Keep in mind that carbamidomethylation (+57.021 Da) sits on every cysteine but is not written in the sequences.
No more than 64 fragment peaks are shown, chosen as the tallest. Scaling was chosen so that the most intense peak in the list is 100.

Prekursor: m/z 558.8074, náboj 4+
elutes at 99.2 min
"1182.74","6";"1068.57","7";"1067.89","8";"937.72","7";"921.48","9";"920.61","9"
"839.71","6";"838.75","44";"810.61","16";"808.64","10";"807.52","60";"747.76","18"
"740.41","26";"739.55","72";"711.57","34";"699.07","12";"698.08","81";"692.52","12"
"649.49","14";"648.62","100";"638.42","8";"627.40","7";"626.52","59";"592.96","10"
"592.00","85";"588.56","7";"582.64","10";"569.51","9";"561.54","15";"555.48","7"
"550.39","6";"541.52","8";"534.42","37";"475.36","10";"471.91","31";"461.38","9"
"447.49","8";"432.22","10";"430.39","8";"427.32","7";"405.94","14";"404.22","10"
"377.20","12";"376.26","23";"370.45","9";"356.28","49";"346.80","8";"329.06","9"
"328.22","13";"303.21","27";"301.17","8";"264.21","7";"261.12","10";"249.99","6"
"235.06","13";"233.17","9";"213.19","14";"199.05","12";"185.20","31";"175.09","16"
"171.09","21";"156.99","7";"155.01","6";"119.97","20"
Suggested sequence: LRDLAGLVVIDFIDMEEKR
Estimated confidence: confident
Molecular formula: C99H166N26O30S
Calculated monoisotopic mass: 2231.1984 Da
Mass error: +0.9 ppm
Intensity explained: 64%
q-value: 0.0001
Source protein: Ribonuclease E (rne, A0AAX3WBP7)
Residues: 604-622
Observed mass: 2231.200 Da
Annotation: 119.97 [immonium F], 175.09 [y1], 249.99 [b4²⁺], 303.21 [y2], 346.80 [y5²⁺], 370.45 [b7²⁺], 432.22 [y3], 534.42 [y8²⁺], 541.52 [a5], 555.48 [y14³⁺], 561.54 [y4], 569.51 [b5], 592.00 [y9²⁺], 626.52 [b6], 627.40 [b6 iso1], 648.62 [y10²⁺], 692.52 [y5], 698.08 [y11²⁺], 739.55 [b7], 740.41 [b7 iso1], 747.76 [y12²⁺], 807.52 [y6], 808.64 [y6 iso1], 810.61 [a8], 838.75 [b8], 839.71 [b8 iso1], 920.61 [y7], 937.72 [b9], 1067.89 [y8], 1182.74 [y9]

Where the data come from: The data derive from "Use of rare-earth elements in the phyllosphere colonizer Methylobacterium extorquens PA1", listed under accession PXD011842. The sample under study is from Methylorubrum extorquens PA1. Experimental condition: strain: PA1; material: bacterial cells. The digestion used trypsin. The fragmentation method was HCD, and the measurements were made on Orbitrap Fusion. Fragment m/z values are accurate only to about 0.5.